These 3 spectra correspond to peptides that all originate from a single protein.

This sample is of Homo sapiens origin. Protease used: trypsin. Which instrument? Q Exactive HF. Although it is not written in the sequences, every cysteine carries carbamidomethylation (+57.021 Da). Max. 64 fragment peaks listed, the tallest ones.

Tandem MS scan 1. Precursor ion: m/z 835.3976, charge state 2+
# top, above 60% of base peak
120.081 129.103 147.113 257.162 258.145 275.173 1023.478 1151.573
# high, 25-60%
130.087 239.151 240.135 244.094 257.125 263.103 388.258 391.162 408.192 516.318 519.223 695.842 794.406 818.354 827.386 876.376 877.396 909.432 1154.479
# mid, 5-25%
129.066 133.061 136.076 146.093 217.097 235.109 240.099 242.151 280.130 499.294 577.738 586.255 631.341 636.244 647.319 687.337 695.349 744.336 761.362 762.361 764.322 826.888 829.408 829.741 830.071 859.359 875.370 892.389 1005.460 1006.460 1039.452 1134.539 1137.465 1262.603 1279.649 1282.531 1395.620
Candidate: FDQQKNDYDQLQK
Estimated confidence: 0.99
What each peak is: [(120.081, "F immonium"), (129.103, "y1-H2O"), (130.087, "y1-NH3"), (136.076, "Y immonium"), (147.113, "y1"), (235.109, "a2"), (242.151, "QL internal"), (244.094, "DQ internal"), (257.125, "QQ internal"), (257.162, "y2-H2O"), (258.145, "y2-NH3"), (263.103, "b2"), (275.173, "y2"), (388.258, "y3"), (391.162, "b3"), (499.294, "y4-NH3"), (516.318, "y4"), (519.223, "b4"), (577.738, "b9^2"), (631.341, "y5"), (647.319, "b5"), (695.349, "y11-H2O^2"), (695.842, "y11-NH3^2"), (744.336, "b6-NH3"), (761.362, "b6"), (794.406, "y6"), (826.888, "p-NH3^2"), (827.386, "p-NH3^2 iso1"), (859.359, "b7-NH3"), (876.376, "b7"), (909.432, "y7"), (1005.460, "y8-H2O"), (1006.460, "y8-NH3"), (1023.478, "y8"), (1039.452, "b8"), (1134.539, "y9-NH3"), (1137.465, "b9-NH3"), (1151.573, "y9"), (1154.479, "b9"), (1262.603, "y10-NH3"), (1279.649, "y10"), (1282.531, "b10"), (1395.620, "b11")]

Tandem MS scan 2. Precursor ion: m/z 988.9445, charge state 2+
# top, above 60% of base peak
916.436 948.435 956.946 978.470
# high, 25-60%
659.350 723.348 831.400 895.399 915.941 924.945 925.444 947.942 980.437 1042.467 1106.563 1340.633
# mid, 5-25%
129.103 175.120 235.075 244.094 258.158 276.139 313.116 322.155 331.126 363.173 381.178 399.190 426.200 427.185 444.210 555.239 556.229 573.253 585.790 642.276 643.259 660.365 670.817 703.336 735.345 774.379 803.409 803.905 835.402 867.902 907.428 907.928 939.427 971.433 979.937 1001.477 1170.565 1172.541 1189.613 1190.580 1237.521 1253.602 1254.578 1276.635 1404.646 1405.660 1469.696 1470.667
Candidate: QDSLESM[Oxidation]KFGDSNTVM[Oxidation]R
Estimated confidence: 0.99
What each peak is: [(175.120, "y1"), (244.094, "b2"), (258.158, "y2-CH4SO"), (313.116, "b3-H2O"), (322.155, "y2"), (331.126, "b3"), (363.173, "SM[Oxidation]K internal"), (426.200, "b4-H2O"), (427.185, "b4-NH3"), (444.210, "b4"), (555.239, "b5-H2O"), (556.229, "b5-NH3"), (573.253, "b5"), (585.790, "y10^2"), (642.276, "b6-H2O"), (643.259, "b6-NH3"), (659.350, "y6-CH4SO"), (723.348, "y6"), (774.379, "y7-CH4SO"), (831.400, "y8-CH4SO"), (895.399, "y8"), (956.946, "p-CH4SO^2"), (978.470, "y9-CH4SO"), (979.937, "p-H2O^2"), (980.437, "p-NH3^2"), (1042.467, "y9"), (1106.563, "y10-CH4SO"), (1170.565, "y10"), (1237.521, "b11-NH3"), (1253.602, "y11-CH4SO"), (1340.633, "y12-CH4SO")]

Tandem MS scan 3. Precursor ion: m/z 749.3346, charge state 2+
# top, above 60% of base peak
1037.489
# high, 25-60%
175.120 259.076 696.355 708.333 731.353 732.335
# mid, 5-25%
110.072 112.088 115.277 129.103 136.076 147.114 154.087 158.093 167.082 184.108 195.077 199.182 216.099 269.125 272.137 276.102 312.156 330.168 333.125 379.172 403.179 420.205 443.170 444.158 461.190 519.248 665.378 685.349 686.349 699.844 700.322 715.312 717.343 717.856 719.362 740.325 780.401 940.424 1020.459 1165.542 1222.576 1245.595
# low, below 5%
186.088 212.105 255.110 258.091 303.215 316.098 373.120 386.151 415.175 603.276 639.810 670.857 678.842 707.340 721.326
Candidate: QM[Oxidation]GQPCDAYQKR
Estimated confidence: 0.99
What each peak is: [(112.088, "R-NH3 immonium"), (136.076, "Y immonium"), (158.093, "y1-NH3"), (175.120, "y1"), (186.088, "GQ internal"), (212.105, "b2-CH4SO"), (258.091, "b2-H2O"), (259.076, "b2-NH3"), (269.125, "b3-CH4SO"), (276.102, "b2"), (303.215, "y2"), (316.098, "b3-NH3"), (333.125, "b3"), (373.120, "PCD internal"), (386.151, "QPC internal"), (443.170, "b4-H2O"), (444.158, "b4-NH3"), (461.190, "b4"), (519.248, "y8^2"), (603.276, "y10-NH3^2"), (665.378, "y5"), (740.325, "p-H2O^2"), (780.401, "y6"), (940.424, "y7"), (1020.459, "y8-NH3"), (1037.489, "y8"), (1165.542, "y9"), (1222.576, "y10")]

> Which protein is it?
Desmoplakin (DSP, P15924).